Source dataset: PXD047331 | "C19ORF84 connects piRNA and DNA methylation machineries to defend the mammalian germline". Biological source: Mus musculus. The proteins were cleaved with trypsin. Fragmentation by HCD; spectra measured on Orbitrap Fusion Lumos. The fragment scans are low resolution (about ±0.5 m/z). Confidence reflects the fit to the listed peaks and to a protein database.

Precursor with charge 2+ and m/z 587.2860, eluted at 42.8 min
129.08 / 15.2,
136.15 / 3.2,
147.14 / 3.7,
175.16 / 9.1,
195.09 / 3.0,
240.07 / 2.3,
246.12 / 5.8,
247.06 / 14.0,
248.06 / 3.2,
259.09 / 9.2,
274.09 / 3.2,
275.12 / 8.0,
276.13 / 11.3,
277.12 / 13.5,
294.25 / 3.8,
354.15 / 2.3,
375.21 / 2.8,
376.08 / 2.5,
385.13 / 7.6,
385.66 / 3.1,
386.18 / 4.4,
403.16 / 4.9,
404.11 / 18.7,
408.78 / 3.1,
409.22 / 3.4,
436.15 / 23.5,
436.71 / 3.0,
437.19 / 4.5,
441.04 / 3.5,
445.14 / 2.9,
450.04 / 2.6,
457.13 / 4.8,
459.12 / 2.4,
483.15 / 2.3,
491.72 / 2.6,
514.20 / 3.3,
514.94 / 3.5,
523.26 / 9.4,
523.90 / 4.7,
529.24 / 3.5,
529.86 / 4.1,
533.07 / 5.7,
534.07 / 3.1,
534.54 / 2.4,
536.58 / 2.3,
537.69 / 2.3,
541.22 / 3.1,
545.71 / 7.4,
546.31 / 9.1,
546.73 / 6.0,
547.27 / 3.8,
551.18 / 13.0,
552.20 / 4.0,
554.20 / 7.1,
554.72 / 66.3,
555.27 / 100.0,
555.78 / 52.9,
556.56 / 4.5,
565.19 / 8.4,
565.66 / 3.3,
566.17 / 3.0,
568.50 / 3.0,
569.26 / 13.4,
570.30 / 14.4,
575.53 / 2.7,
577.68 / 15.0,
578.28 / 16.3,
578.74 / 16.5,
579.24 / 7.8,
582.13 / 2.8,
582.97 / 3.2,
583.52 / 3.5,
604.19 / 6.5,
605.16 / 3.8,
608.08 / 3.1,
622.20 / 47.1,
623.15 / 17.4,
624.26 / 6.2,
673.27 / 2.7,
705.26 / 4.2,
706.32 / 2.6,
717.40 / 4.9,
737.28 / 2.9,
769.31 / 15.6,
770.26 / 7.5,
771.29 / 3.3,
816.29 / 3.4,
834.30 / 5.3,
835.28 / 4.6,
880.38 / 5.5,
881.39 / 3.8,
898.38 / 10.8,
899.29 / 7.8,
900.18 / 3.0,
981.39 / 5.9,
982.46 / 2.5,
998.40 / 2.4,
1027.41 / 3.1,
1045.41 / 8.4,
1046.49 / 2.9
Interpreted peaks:
147.14 → y1 +K
294.25 → y2 +M(ox)
570.30 → y4 +LY
898.38 → y7 +AQE
1045.41 → y8 +M(ox)
523.26 → y8(2+)
276.13 → b2 +KM(ox)
604.19 → b5 +AQE
717.40 → b6 +L
129.08 → y1-H2O
277.12 → y2-NH3
259.09 → b2-NH3
578.28 → precursor-H2O(2+)
136.15 → immonium Y
899.29 → y7 M+1
1046.49 → y8 M+1
Proposed sequence: KM(ox)AQELYM(ox)K (80%) / KM(ox)QAELYM(ox)K (10%)